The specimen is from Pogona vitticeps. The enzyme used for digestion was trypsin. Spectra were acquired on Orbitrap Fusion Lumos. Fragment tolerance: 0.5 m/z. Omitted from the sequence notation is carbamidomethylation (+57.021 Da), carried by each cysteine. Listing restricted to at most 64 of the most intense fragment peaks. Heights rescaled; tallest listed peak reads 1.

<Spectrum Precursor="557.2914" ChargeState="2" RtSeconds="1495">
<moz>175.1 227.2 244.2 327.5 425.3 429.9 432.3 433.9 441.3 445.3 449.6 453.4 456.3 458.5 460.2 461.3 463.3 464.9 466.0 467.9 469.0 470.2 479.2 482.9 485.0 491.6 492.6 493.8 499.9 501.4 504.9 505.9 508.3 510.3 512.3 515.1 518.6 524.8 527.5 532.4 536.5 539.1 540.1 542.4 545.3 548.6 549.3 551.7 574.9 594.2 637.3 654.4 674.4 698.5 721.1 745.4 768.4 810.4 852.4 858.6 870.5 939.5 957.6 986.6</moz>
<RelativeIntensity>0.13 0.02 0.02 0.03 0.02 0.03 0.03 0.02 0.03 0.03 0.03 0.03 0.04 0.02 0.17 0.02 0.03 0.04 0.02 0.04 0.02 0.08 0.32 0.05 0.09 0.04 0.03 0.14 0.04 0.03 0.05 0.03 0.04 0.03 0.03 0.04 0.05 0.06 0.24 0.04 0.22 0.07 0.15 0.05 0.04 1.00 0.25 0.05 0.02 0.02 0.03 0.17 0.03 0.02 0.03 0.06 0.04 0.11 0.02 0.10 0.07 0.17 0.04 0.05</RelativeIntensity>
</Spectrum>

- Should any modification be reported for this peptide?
  No, there is none to report.

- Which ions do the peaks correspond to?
  175.1 → y_1
870.5 → y_7
244.2 → b_2
810.4 → b_7
939.5 → b_8
852.4 → y_7-H2O
227.2 → b_2-NH3
460.2 → y_3 or b_4
654.4 → y_5 or b_6
548.6 → p-H2O 2+

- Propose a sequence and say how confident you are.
  SRSEPPRER
Posterior probability: 0.95

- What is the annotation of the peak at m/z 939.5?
  Assignment for m/z 939.5: b_8, i.e. the first 8 residues (SRSEPPRE), charge 1+.

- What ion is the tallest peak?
  m/z 548.6 corresponds to p-H2O 2+, i.e. the whole peptide after loss of water.

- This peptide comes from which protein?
  Regulating synaptic membrane exocytosis protein 1 isoform X1 (RIMS1, A0ABM5GDQ8), residues 262 to 270.